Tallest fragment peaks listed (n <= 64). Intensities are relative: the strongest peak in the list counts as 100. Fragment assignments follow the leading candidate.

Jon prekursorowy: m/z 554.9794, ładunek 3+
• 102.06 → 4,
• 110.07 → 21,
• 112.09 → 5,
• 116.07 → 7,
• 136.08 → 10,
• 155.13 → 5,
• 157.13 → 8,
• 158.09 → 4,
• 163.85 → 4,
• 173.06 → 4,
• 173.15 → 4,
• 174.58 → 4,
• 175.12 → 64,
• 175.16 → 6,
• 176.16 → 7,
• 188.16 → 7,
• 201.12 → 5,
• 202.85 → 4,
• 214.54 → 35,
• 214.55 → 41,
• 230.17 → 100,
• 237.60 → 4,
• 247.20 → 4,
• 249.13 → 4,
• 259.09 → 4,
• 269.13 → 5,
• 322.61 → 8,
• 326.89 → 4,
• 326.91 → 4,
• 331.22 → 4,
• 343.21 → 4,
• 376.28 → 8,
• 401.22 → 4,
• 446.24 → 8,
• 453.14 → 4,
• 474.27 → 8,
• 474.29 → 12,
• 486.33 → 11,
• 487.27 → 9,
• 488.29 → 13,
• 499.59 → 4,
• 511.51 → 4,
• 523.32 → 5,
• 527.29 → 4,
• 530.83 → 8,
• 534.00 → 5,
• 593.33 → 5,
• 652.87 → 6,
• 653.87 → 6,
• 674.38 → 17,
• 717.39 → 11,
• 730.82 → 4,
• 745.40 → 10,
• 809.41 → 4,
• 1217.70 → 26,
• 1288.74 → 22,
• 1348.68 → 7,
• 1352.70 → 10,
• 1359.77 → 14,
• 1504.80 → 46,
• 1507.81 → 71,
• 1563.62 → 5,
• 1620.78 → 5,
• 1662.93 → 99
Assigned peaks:
immonium E	102.06
immonium R-NH3	112.09
y1-NH3	158.09
y1	175.12
intact tag	230.17
a1	331.22
y4	446.24
b2	487.27
b4++	488.29
y7++	523.32
y9++	652.87
b6	1217.70
b7	1288.74
b8	1359.77
precursor	1662.93
Proposed peptide: [TMT6plex]-EQMK[TMT6plex]IEAAER
ID confidence: 99%
Formula: C65[13C]8H125N17[15N]2O22S; Monoisotopic mass: 1661.9176 Da; Cleavages seen: 8 of 9; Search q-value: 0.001; Source protein: Chromodomain-helicase-DNA-binding protein 8 (CHD8, Q9HCK8); Residues: 1763-1772; Species: Homo sapiens

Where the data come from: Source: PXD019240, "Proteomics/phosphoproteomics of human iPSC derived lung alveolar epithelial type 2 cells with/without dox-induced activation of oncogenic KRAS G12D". Source organism: Homo sapiens. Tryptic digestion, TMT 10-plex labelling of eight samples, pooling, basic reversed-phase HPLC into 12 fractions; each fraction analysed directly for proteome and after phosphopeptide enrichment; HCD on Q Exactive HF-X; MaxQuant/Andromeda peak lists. Experimental condition: strain: iPSC line with NKX2-1 GFP and SFTPC tdTomato reporters; material: iPSC-derived alveolar epithelial type 2 cells; genotype: doxycycline-inducible KRAS G12D in AAVS1; extract: whole proteome; tmt mix: doxycycline vs vehicle. Protease for the digest: trypsin. Which instrument? Q Exactive HF-X. Fragments with a clear isotope pattern were recalculated as singly charged ions.